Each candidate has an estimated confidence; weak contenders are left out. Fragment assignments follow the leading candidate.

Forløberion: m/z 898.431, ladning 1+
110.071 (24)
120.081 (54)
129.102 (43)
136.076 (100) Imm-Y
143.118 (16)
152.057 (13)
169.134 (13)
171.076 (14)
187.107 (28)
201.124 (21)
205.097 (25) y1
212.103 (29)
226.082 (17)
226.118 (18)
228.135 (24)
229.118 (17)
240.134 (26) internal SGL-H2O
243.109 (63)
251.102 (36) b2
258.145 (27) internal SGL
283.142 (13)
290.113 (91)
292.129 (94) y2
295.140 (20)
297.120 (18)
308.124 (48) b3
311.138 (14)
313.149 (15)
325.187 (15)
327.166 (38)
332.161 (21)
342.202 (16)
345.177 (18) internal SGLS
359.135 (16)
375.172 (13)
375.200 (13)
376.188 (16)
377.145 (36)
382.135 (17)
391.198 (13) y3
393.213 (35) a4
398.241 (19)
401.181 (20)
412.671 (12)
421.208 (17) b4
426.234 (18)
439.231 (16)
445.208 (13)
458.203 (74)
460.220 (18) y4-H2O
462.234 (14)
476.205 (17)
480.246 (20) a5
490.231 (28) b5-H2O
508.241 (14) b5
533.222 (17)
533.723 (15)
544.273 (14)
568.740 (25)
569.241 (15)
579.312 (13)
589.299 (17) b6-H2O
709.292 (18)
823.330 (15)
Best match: YSGLSVSW
Posterior probability: 99%
Also possible: none in contention
Modified residues: none | Bonds covered: 6 of 7 | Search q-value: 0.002 | Order taken from the database: Y1-S2

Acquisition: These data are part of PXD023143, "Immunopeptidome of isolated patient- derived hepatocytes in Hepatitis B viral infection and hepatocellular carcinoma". Sample origin: Homo sapiens. The sample: extract: HLA-I bound peptides (immunoprecipitation). The workflow contained no protease digestion step. Measured on Orbitrap Fusion Lumos (HCD).